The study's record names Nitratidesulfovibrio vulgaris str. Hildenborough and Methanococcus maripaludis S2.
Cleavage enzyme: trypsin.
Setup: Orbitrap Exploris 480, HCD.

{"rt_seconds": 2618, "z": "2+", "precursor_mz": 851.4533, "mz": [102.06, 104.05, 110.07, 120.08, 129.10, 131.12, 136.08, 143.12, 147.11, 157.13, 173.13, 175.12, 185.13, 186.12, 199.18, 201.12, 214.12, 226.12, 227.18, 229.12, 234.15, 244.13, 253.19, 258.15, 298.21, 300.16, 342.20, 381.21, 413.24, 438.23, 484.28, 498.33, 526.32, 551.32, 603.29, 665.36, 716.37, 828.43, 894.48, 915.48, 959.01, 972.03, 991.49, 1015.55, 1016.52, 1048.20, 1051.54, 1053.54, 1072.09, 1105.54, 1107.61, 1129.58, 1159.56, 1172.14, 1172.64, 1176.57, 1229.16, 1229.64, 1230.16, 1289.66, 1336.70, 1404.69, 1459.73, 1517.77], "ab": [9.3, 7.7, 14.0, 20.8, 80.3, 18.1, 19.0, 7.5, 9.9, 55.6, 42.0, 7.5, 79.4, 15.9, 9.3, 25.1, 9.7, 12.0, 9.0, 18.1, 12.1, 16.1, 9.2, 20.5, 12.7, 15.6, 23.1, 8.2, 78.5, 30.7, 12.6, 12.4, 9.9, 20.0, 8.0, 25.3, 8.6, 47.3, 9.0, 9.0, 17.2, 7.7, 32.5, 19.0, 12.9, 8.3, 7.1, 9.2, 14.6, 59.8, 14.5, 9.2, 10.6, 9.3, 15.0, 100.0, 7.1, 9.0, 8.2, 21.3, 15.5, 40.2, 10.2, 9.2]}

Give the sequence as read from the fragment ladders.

The neutral mass calculated from the precursor m/z 851.4533 and charge 2+ is 1700.892 Da.

y series, read from the C-terminus, starting from water plus a proton (19.018):
y1 147.11: +128.09 = K
y2 234.15: +87.04 = S
y3 381.21: +147.06 = F
y4 438.23: +57.02 = G
y5 551.32: +113.09 = L/I
y6 665.36: +114.04 = N
y7 828.43: +163.07 = Y
y8 991.49: +163.06 = Y
y9 1105.54: +114.05 = N
y10 1176.57: +71.03 = A
y11 1289.66: +113.09 = L/I
y12 1404.69: +115.03 = D
y13 1517.77: +113.08 = L/I
The whole peptide (MH+) lies 184.13 above the last y ion, matching tentatively A + L/I, order unknown

Here is the b series, read from the N-terminus and starting from a proton (1.007):
b2 185.13: +184.12 = tentatively A + L/I, order unknown
b3 298.21: +113.08 = L/I
b4 413.24: +115.03 = D
b5 526.32: +113.08 = L/I

Result: [184.12]LDLANYYNLGFSK, incomplete where a mass is shown. Mass does not tell L from I, so L stands for either.

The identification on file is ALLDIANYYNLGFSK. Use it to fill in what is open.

AL weighs 184.121, for the gap of 184.12.
Total: 1700.877 Da calculated, 1700.892 Da from the precursor.

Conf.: confident, 99%
Fragment ions:
1176.57,y10
129.10,y1-H2O
185.13,b2
413.24,b4
1105.54,y9
157.13,a2
828.43,y7
1404.69,y12
991.49,y8
438.23,y4
665.36,y6
201.12,int. LD-CO
342.20,int. LLD
1289.66,y11
120.08,Imm-F
551.32,y5
136.08,Imm-Y
229.12,int. LD
300.16,int. DIA
298.21,b3
498.33,a5
234.15,y2
147.11,y1
526.32,b5
199.18,int. LL-CO
1517.77,y13
227.18,int. LL
381.21,y3